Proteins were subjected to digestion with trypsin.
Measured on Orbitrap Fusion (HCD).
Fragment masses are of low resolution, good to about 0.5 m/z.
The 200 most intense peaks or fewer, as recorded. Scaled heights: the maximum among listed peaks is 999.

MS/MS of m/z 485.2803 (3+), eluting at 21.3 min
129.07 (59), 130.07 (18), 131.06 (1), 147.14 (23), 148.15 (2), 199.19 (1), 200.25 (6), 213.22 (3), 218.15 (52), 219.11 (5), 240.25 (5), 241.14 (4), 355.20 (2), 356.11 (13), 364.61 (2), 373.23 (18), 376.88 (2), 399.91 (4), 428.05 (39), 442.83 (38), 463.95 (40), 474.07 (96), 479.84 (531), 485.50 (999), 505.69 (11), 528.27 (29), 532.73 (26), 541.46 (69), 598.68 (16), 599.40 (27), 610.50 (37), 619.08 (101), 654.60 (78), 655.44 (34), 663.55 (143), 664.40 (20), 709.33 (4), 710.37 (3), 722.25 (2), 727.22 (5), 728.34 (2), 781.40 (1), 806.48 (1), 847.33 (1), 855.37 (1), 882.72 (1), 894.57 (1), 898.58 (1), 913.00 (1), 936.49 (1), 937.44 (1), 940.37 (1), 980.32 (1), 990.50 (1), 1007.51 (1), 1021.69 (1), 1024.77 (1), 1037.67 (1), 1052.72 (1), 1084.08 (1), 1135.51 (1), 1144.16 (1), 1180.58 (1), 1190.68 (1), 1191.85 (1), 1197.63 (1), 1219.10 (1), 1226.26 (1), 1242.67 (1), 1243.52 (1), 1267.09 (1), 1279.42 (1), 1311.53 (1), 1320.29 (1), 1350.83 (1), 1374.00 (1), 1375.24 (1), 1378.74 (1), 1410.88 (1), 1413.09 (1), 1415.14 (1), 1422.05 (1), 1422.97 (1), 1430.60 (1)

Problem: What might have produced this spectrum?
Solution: QQLEDIVSPILAK (prob. 99%)

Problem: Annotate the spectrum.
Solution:
147.14  y1
218.15  y2
541.46  y5
599.40  y11^2
619.08  b11^2
663.55  y12^2